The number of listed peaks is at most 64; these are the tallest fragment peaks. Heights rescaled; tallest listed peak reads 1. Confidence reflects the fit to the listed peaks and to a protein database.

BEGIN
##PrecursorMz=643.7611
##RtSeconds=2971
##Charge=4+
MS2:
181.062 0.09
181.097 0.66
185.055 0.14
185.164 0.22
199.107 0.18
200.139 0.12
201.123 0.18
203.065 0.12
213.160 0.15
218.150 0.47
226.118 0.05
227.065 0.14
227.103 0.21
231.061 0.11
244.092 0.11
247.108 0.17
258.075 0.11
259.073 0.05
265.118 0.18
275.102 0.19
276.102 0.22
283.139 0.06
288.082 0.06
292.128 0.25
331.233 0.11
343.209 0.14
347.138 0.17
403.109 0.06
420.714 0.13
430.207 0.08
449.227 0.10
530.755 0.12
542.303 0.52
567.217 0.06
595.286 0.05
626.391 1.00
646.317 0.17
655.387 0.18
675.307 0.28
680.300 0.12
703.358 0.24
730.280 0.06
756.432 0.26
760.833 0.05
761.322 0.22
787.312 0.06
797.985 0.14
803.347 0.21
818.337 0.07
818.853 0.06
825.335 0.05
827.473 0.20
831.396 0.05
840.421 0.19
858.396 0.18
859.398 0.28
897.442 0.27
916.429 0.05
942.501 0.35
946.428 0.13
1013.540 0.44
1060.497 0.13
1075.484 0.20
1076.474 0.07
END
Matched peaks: 218.150 is y2+ | 331.233 is y3+ | 703.358 is y6+ | 840.421 is y7+ | 420.714 is y7++ | 897.442 is y8+ | 449.227 is y8++ | 1060.497 is y9+ | 530.755 is y9++ | 595.286 is y10++ | 760.833 is y13++ | 818.337 is y14++ | 292.128 is b2+ | 200.139 is y2-H2O+ | 201.123 is y2-NH3+ | 275.102 is b2-NH3+ | 288.082 is int. DDG | 403.109 is int. DDGD
Proposed sequence: YQDDGDDKDSDEEYGHNEEIAK
Confidence in the match: 90%
Other possibilities: none found
PTMs: none
Formula: C105H150N28O48
Error: -0.2 ppm
Matched intensity: 24%
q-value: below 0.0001
Measured neutral mass: 2571.015 Da
Order taken from the database: Y1-Q2, D3-K8, S10-E12, N17-E19, A21-K22

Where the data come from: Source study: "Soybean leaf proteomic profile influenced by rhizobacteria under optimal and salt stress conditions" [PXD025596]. The sample was prepared from Glycine max. Conditions of this sample: material: leaf; setting: growth chamber, vermiculite; time: 28 days after planting. Proteolytic enzyme: trypsin. Measured on Q Exactive HF.